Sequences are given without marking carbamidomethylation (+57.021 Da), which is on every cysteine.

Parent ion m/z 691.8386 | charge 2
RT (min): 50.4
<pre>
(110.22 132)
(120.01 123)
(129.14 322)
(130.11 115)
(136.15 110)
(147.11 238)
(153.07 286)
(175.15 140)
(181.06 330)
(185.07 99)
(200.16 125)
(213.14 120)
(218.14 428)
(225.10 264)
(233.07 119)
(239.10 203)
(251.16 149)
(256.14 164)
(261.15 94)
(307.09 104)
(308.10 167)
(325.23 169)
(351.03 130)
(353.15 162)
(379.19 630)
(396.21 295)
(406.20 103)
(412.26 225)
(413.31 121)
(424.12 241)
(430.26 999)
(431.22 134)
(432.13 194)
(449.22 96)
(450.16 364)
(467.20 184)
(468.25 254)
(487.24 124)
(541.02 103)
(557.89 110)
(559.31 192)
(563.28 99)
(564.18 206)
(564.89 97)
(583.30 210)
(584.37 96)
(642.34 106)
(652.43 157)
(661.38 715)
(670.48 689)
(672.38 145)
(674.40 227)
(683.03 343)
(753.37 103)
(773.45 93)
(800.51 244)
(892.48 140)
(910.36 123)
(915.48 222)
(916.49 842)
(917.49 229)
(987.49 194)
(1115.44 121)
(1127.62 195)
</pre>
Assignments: 147.11 -> y(1); 218.14 -> y(2); 430.26 -> y(4); 559.31 -> y(5); 672.38 -> y(6); 916.49 -> y(8); 987.49 -> y(9); 1115.44 -> y(11); 181.06 -> b(1); 325.23 -> b(3); 396.21 -> b(4); 467.20 -> b(5); 564.18 -> b(6); 129.14 -> y(1)-H2O; 200.16 -> y(2)-H2O; 412.26 -> y(4)-H2O; 307.09 -> b(3)-H2O; 449.22 -> b(5)-H2O; 153.07 -> a(1); 683.03 -> p-H2O 2+; 120.01 -> imm F; 431.22 -> y(4) isotope; 917.49 -> y(8) isotope
ID: [Carbamyl]-HSGAAPFLEPDAK
Est. probability: 90%
Not ruled out: none in contention
Mods: carbamylation on the N-terminus
Error: +0.0 ppm
Cleavages seen: 11 of 12
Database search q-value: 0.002
Neutral mass: 1381.663 Da

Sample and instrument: The study covers Rhizobium sp. Leaf68 and Sphingomonas sp. Leaf257. The proteins had been digested by trypsin. MS instrument: Orbitrap Fusion | fragmentation: HCD. The fragment scans are low resolution (about ±0.5 m/z).